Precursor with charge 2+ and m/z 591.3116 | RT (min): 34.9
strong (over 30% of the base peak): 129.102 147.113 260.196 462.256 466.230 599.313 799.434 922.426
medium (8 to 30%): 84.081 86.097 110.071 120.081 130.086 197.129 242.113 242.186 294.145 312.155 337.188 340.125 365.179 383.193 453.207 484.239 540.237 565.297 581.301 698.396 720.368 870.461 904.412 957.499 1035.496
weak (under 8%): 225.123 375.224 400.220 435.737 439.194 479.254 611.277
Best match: [Gln->pyro-Glu]-QLSATVHSDLK, 0.99
Modified residues: cyclisation to pyroglutamate on the N-terminus | Calculated monoisotopic mass: 1180.6088 Da | Precursor error: -0.1 ppm | Matched intensity: 90% | Backbone bonds with an ion: 9 of 10 | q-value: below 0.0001 | Source protein: ECM29 protein (SMACR_01454, A0A8S8ZUE5) | Location: 618-628
Fragment matches: 84.081 -> imm K-17, 86.097 -> imm L/I, 110.071 -> imm H, 129.102 -> y1-18, 130.086 -> y1-17, 147.113 -> y1, 197.129 -> a2, 225.123 -> b2, 242.186 -> y2-18, 260.196 -> y2, 294.145 -> b3-18, 312.155 -> b3, 340.125 -> int. HSD, 365.179 -> b4-18, 375.224 -> y3, 383.193 -> b4, 400.220 -> y7(2+), 435.737 -> y8(2+), 439.194 -> int. VHSD, 453.207 -> b9-17(2+), 462.256 -> y4, 466.230 -> b5-18, 479.254 -> y9(2+), 484.239 -> b5, 565.297 -> b6-18, 581.301 -> y5-18, 599.313 -> y5, 720.368 -> b7, 799.434 -> y7, 870.461 -> y8, 904.412 -> b9-18, 922.426 -> b9, 957.499 -> y9

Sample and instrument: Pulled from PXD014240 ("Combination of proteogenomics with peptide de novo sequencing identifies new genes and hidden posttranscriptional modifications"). Origin (species): Sordaria macrospora. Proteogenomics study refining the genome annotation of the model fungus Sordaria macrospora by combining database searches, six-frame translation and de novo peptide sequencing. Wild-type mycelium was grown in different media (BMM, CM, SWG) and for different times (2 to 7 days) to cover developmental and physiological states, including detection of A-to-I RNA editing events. Conditions of this sample: strain: R19027 (wild type); genotype: wild type; genome: PRJNA391581; material: mycelium; time: 7 days; medium: BMM liquid medium; method: trypsin digestion, pH 8. Proteins were cut into peptides with trypsin.